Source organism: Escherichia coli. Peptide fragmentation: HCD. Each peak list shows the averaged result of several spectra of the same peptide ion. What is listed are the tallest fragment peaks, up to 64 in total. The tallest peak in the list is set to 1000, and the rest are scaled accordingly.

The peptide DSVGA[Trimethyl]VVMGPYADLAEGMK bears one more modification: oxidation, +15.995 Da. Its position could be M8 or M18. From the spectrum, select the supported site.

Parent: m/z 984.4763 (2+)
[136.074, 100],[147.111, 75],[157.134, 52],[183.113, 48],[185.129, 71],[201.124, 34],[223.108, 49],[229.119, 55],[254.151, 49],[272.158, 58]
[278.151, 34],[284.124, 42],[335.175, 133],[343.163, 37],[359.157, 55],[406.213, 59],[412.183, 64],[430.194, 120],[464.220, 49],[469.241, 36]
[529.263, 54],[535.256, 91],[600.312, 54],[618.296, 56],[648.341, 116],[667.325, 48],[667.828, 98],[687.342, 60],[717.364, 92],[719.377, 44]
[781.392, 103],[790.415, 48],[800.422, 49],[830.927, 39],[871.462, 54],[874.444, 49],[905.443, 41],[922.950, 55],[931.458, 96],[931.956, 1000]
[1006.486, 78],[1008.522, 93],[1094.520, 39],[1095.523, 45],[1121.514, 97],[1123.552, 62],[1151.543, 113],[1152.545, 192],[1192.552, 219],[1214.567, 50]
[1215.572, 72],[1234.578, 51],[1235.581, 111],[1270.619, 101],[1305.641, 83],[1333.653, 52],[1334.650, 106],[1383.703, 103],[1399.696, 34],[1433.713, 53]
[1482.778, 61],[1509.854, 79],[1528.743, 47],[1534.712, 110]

Ion evidence (y3 at 335.175, y6 at 648.341 and y11 at 1151.543) fits M8, not M18. The site is M8, that is, DSVGA[Trimethyl]VVM[Oxidation]GPYADLAEGMK.

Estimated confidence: 98%
Ions assigned: Imm-Y at 136.074, y1 at 147.111, y2 at 278.151, b3-H2O at 284.124, y3 at 335.175, b4 at 359.157, y4 at 464.220, y5 at 535.256, y6 at 648.341, b9 at 874.444, y10 at 1094.520, y10+i at 1095.523, y11 at 1151.543, y12-CH4SO at 1234.578, y13-CH4SO at 1333.653, b14 at 1433.713